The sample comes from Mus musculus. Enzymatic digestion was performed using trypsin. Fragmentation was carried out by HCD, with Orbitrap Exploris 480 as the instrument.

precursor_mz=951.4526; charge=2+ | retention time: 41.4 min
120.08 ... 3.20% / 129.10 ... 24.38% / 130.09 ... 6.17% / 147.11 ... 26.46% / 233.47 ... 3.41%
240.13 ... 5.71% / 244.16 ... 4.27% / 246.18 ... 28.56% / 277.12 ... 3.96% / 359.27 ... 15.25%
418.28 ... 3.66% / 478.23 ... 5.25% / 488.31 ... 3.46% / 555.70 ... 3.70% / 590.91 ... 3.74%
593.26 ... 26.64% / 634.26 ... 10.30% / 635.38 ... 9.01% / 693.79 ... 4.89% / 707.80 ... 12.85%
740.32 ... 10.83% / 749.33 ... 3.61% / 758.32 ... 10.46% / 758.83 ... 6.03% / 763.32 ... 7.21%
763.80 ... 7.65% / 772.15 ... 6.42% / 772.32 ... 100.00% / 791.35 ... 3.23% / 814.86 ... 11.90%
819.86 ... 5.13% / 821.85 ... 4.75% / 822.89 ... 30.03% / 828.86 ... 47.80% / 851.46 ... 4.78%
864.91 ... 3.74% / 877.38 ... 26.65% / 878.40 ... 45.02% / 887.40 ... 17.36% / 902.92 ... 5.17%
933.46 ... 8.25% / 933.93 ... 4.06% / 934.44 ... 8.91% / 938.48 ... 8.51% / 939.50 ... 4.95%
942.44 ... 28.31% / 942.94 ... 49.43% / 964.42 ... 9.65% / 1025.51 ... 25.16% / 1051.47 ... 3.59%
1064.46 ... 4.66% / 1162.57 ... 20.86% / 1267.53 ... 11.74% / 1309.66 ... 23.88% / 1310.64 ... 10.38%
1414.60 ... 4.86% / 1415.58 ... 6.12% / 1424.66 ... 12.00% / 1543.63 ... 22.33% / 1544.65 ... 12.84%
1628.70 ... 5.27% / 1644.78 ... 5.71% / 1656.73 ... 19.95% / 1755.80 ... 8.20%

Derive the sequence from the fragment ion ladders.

Precursor m/z 951.4526, charge 2+, neutral mass 1900.891 Da.

The y-ion series, read from the C-terminus, with a start of 19.018 (water plus a proton):
y1 147.11: +128.09 = K
y2 246.18: +99.07 = V
y3 359.27: +113.09 = L/I
y4 488.31: +129.04 = E
y5 635.38: +147.07 = F
y7 851.46: +216.08 = a gap consistent with D + T, or E + S
y8 938.48: +87.02 = S
y9 1025.51: +87.03 = S
y10 1162.57: +137.06 = H
y12 1424.66: +262.09 = a gap consistent with D + F, or M + M
Subtracting the last y ion from MH+: 477.24 = residues not identified by this step

b series, reading in from the N-terminus, initial value a proton (1.007):
b 478.23: +477.22 = residues not identified by this step
b 593.26: +115.03 = D
b 740.32: +147.06 = F
b 877.38: +137.06 = H
b 964.42: +87.04 = S
b 1267.53: +303.11 = residues not identified by this step
b 1414.60: +147.07 = F
b 1543.63: +129.03 = E
b 1656.73: +113.10 = L/I
b 1755.80: +99.07 = V
From the last b ion up to MH+ less water: 128.09 = K

Result: [gap 477.22]DFHSS[gap 216.08]FELVK, incomplete where a mass is shown. I and L are not distinguished.

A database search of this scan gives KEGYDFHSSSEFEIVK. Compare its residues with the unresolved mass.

KEGY accounts for the 477.22 gap (calc. 477.222).
SE accounts for the 216.08 gap (calc. 216.075).
Whole peptide: calculated 1900.884 Da, measured 1900.891.

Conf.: 99%
Peak labels: 120.08 = immonium F, 129.10 = y1-H2O, 130.09 = y1-NH3, 147.11 = y1, 240.13 = b2-H2O, 246.18 = y2, 277.12 = internal EF, 359.27 = y3, 478.23 = b4, 488.31 = y4, 593.26 = b5, 634.26 = b11^2, 635.38 = y5, 707.80 = b12^2, 740.32 = b6, 763.32 = b13-H2O^2, 763.80 = b13-NH3^2, 772.32 = b13^2, 819.86 = b14-H2O^2, 822.89 = y14^2, 828.86 = b14^2, 851.46 = y7, 877.38 = b7, 878.40 = b15^2, 887.40 = y15^2, 938.48 = y8, 942.44 = precursor-H2O^2, 942.94 = precursor-NH3^2, 964.42 = b8, 1025.51 = y9, 1162.57 = y10, 1267.53 = b11, 1309.66 = y11, 1414.60 = b12, 1424.66 = y12, 1543.63 = b13, 1644.78 = y14, 1656.73 = b14, 1755.80 = b15